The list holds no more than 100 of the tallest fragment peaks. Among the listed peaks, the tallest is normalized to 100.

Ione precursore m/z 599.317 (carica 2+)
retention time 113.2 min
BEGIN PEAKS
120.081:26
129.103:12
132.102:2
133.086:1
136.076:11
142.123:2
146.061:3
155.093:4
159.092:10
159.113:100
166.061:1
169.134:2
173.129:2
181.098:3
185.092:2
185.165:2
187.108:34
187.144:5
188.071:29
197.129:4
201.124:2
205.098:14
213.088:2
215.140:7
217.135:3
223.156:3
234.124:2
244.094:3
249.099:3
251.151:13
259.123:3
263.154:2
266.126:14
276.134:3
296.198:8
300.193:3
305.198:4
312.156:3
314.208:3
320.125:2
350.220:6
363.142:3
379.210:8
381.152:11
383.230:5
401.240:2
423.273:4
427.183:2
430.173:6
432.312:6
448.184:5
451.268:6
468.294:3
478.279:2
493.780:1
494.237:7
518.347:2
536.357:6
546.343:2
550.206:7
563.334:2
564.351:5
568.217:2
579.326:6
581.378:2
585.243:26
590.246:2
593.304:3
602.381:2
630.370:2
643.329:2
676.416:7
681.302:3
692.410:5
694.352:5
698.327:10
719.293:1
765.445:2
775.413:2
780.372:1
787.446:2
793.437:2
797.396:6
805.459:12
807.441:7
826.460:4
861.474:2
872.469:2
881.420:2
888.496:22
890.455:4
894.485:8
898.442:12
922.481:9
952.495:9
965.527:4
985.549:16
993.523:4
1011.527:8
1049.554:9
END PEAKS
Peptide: SVLTVLHQDW
ID confidence: 0.99
Modifications: none
Monoisotopic mass: 1196.6190 Da
Matched intensity: 44%
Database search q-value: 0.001
Observed mass: 1196.619 Da
Residues whose order the peaks leave open: S1-V2
Peak assignments:
immonium W 159.092
a2 159.113
b2 187.108
y1 205.098
internal VLT-H2O 296.198
b3 300.193
internal VLT 314.208
y2 320.125
internal VLH 350.220
internal LHQ 379.210
internal HQD 381.152
b4-H2O 383.230
b4 401.240
y3-H2O 430.173
y3 448.184
internal TVLH 451.268
internal VLHQ 478.279
internal LHQD 494.237
y4-NH3 568.217
y4 585.243
y5-NH3 681.302
y5 698.327
y6-NH3 780.372
y6 797.396
y7-NH3 881.420
y7 898.442
y8 1011.527

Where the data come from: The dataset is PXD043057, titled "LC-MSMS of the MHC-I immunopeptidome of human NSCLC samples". Species: Homo sapiens. There was no protease digestion in this experiment. The mass spectrometer used for acquisition was orbitrap.